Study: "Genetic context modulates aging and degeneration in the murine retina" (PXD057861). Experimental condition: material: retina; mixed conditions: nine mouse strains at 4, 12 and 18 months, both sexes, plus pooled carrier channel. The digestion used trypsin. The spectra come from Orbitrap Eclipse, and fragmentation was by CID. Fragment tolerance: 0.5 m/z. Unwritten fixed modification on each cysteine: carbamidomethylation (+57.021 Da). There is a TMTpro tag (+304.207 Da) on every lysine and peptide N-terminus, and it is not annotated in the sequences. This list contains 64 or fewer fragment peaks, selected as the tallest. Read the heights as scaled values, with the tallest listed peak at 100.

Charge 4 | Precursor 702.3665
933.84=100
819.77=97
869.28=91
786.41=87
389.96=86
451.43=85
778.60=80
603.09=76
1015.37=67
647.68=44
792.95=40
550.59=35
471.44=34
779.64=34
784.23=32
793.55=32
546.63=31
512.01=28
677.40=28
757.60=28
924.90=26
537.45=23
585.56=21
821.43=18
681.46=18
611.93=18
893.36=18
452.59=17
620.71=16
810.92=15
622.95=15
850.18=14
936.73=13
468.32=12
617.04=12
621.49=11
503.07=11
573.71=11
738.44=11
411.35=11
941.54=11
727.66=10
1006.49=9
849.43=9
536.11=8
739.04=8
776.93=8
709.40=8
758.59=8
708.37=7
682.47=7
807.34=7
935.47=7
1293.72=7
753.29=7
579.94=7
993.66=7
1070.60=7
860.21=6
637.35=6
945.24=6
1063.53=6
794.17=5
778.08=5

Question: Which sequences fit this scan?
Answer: GCDALNSSLACLAVEYPMVK
Confidence: 99%

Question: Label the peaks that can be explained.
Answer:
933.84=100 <b15++>
819.77=97 <b13++>
869.28=91 <b14++>
786.41=87 <unassigned>
389.96=86 <y4++>
451.43=85 <y1>
778.60=80 <y4>
603.09=76 <unassigned>
1015.37=67 <b16++>
647.68=44 <b10++>
792.95=40 <y11++>
550.59=35 <y2>
471.44=34 <y5++>
779.64=34 <y4 M+1>
784.23=32 <b12++>
793.55=32 <unassigned>
546.63=31 <unassigned>
512.01=28 <b7++>
677.40=28 <unassigned>
757.60=28 <y10++>
924.90=26 <unassigned>
537.45=23 <unassigned>
585.56=21 <y7++>
821.43=18 <b5>
681.46=18 <y3>
611.93=18 <unassigned>
893.36=18 <y13++>
452.59=17 <y1 M+1>
620.71=16 <unassigned>
810.92=15 <unassigned>
622.95=15 <unassigned>
850.18=14 <unassigned>
936.73=13 <y14++>
468.32=12 <unassigned>
617.04=12 <unassigned>
621.49=11 <unassigned>
503.07=11 <unassigned>
573.71=11 <unassigned>
738.44=11 <unassigned>
411.35=11 <unassigned>
941.54=11 <y5>
727.66=10 <b11++>
1006.49=9 <unassigned>
849.43=9 <y12++>
536.11=8 <y6++>
739.04=8 <unassigned>
776.93=8 <unassigned>
709.40=8 <unassigned>
758.59=8 <unassigned>
708.37=7 <b4>
682.47=7 <y3 M+1>
807.34=7 <unassigned>
935.47=7 <b6>
1293.72=7 <b10>
753.29=7 <unassigned>
579.94=7 <unassigned>
993.66=7 <y15++>
1070.60=7 <y6>
860.21=6 <b14-H2O++>
637.35=6 <b3>
945.24=6 <unassigned>
1063.53=6 <b17++>
794.17=5 <unassigned>
778.08=5 <unassigned>

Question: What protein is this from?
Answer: Phosducin (Pdc, Q9QW08), residues 145 to 164.

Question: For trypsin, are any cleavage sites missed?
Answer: It has none.

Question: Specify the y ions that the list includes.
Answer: y1, y2, y3, y4, y5, y6, y7, y10, y11, y12, y13, y14 and y15.

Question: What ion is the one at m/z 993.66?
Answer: The signal at m/z 993.66 is annotated y15++: the last 15 residues (NSSLACLAVEYPMVK), charge 2+.